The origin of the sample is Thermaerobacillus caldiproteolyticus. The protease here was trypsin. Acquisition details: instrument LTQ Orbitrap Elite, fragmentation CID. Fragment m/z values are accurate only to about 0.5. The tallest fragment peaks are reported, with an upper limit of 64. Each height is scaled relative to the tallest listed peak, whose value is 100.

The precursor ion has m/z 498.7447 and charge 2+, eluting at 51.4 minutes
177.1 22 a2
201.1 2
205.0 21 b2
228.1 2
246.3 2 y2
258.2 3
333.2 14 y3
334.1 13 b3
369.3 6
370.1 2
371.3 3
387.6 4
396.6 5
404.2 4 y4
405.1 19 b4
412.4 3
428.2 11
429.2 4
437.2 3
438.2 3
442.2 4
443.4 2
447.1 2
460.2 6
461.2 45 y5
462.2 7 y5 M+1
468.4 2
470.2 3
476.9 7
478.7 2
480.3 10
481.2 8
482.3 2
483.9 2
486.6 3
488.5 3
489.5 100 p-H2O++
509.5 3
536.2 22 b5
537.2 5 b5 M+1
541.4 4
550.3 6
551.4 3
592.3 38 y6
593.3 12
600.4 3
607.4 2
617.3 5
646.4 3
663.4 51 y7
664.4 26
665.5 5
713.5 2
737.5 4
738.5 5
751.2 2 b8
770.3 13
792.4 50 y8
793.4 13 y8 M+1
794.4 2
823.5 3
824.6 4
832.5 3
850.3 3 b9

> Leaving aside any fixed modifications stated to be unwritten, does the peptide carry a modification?
Modifications to report: none.

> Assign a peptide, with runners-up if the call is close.
GFEAMGASVK
Posterior probability: 0.99

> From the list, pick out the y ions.
y2, y3, y4, y5, y6, y7 and y8.

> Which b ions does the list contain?
b2, b3, b4, b5, b8 and b9.